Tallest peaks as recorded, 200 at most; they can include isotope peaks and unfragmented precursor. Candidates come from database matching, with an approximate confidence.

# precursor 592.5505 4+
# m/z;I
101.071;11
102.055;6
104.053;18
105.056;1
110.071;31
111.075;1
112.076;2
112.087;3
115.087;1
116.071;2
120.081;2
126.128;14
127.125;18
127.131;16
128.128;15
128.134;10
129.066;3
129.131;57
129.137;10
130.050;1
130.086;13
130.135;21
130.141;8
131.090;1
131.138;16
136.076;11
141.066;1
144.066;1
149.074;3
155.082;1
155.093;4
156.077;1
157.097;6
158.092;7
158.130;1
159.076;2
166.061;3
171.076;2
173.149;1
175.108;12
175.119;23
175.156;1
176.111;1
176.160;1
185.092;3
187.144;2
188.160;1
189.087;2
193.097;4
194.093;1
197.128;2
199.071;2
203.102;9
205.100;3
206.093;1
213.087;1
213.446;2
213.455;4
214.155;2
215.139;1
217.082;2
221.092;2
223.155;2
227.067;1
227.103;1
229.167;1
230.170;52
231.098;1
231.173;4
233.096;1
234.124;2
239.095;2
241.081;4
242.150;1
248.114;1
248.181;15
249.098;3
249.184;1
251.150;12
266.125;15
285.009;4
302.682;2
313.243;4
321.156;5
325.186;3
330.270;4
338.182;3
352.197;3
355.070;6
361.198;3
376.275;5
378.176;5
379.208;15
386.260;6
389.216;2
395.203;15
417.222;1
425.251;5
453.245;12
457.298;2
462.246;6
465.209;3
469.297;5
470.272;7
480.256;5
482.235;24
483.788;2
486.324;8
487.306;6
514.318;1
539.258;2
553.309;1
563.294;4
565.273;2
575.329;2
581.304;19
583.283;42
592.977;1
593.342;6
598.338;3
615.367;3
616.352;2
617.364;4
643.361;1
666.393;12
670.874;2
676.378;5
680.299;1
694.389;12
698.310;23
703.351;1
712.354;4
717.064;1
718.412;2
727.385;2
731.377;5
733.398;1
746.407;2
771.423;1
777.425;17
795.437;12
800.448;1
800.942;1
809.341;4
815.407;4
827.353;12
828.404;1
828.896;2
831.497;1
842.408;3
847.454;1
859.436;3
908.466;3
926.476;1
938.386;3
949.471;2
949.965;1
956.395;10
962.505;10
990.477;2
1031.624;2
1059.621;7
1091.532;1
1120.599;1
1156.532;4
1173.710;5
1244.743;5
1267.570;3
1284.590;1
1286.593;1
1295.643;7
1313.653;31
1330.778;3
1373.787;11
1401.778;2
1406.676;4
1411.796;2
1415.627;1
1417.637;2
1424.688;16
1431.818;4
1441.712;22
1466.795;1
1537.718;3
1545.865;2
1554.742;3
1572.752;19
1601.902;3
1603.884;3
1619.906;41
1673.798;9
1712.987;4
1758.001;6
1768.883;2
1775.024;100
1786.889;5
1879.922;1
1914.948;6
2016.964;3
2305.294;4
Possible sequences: {"TTIHQLTMQK[TMT6plex]EEDTSGYR": 0.99}
Calculated mass: 2366.1739 Da
Error: -0.4 ppm
Matched intensity: 67%
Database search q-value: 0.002
Neutral mass: 2366.173 Da
Order not fixed by the main ion series: I3-H4
Matched peaks: 129.131 [reporter], 230.170 [tag ion], 583.283 [y5], 1313.653 [y9], 110.071 [H immonium], 482.235 [y4], 698.310 [y6], 175.119 [y1], 1441.712 [y10], 130.135 [reporter], 581.304 [b5], 1572.752 [y11], 127.125 [reporter], 104.053 [M immonium], 777.425 [b7-H2O], 1424.688 [y10-NH3], 131.138 [reporter], 127.131 [reporter], 395.203 [y3], 128.128 [reporter], 379.208 [int IHQ], 266.125 [int HQ], 126.128 [reporter], 453.245 [b4], 827.353 [y7], 251.150 [int IH], 795.437 [b7], 175.108 [a2], 666.393 [a6], 694.389 [b6], 101.071 [Q immonium], 136.076 [Y immonium], 129.137 [reporter], 128.134 [reporter], 956.395 [y8], 203.102 [b2], 1673.798 [y12], 130.141 [reporter], 486.324 [int QK[TMT6plex]], 1295.643 [y9-H2O], 158.092 [y1-NH3], 102.055 [E immonium], 487.306 [int K[TMT6plex]E], 1914.948 [y14], 378.176 [y3-NH3], 425.251 [a4], 676.378 [b6-H2O], 480.256 [int TIHQ], 731.377 [int K[TMT6plex]EED], 321.156 [y2-NH3], 1786.889 [y13], 469.297 [int K[TMT6plex]E-H2O], 712.354 [y10-H2O^2+], 231.173 [tag ion isotope], 809.341 [y7-H2O], 617.364 [int MQK[TMT6plex]], 193.097 [int GY-CO], 563.294 [b5-H2O], 352.197 [int TIH], 465.209 [y4-NH3], 112.087 [R-NH3 immonium], 598.338 [int K[TMT6plex]EE-H2O], 938.386 [y8-H2O], 338.182 [y2], 615.367 [int QK[TMT6plex]E], 185.092 [b2-H2O], 908.466 [b8-H2O], 1554.742 [y11-H2O], 205.100 [int TM-CO], 189.087 [int TS], 223.155 [int IH-CO], 217.082 [int DT], 718.412 [int TMQK[TMT6plex]], 389.216 [b7-H2O^2+], 616.352 [int K[TMT6plex]EE], 1411.796 [b10], 171.076 [int TS-H2O], 221.092 [int GY], 1768.883 [y13-H2O], 828.896 [y12-NH3^2+], 187.144 [int TI-CO], 214.155 [int QL-CO], 565.273 [y5-H2O], 197.128 [int TI-H2O], 746.407 [int MQK[TMT6plex]E], 199.071 [int DT-H2O], 233.096 [int TM], 828.404 [y12-H2O^2+], 111.075 [H immonium isotope], 680.299 [y6-H2O], 176.111 [a2 isotope], 553.309 [a5], 105.056 [M immonium isotope], 926.476 [b8], 242.150 [int QL], 215.139 [int TI]

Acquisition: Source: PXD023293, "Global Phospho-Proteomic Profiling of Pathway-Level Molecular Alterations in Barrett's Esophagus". The sample under study is from Homo sapiens. Recorded for this sample: material: esophageal biopsy; multiplexed: Barrett's esophagus, paired adjacent normal and non-Barrett's control biopsies. The protease used was trypsin. Tandem mass spectra were obtained on Q Exactive HF-X. Fragment peaks have been charge-reduced to 1+ wherever their charge could be determined.